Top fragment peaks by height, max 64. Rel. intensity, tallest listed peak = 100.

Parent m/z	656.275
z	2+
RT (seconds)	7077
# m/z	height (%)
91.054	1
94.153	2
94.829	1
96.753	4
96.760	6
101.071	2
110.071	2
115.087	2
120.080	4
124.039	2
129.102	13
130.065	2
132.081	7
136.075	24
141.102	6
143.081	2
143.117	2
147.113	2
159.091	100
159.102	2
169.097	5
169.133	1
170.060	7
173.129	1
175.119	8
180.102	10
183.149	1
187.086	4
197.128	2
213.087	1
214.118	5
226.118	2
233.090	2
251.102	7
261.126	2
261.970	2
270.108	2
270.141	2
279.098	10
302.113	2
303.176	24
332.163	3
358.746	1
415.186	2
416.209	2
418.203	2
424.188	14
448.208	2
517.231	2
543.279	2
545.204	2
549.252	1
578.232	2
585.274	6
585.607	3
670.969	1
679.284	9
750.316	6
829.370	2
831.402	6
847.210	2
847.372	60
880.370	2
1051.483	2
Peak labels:
- y1 +R, 175.119
- y2 +Q, 303.176
- y3 +D, 418.203
- y4 +C[Carbamidomethyl], 578.232
- y5 +T, 679.284
- y6 +A, 750.316
- y7 +P, 847.372
- y7++, 424.188
- y8++ +W, 517.231
- b2 +YD, 279.098
- y7-H2O, 829.370
- y7-H2O++, 415.186
- a2, 251.102
- internal PA-CO, 141.102
- internal PA, 169.097
- internal PAT, 270.141
- internal DW, 302.113
- internal PATC[Carbamidomethyl]D, 545.204
- immonium Q, 101.071
- immonium Y, 136.075
- immonium W, 159.091
Interpretation: YDWPATC[Carbamidomethyl]DQR
Assignment confidence: near certain
PTMs: carbamidomethylation on C7
Calculated mass: 1310.5350 Da
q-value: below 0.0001
Source protein: Glycosyl hydrolase family 13 catalytic domain-containing protein (TRIADDRAFT_52838, B3RKN9)
Residues: 77-86
Stretches of unproven order: Y1-D2

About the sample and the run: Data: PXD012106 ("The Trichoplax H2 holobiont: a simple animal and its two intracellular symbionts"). Source organism: Trichoplax sp. H2. The sample: material: whole animals. The peptides result from digestion with trypsin. These are HCD spectra acquired on Q Exactive.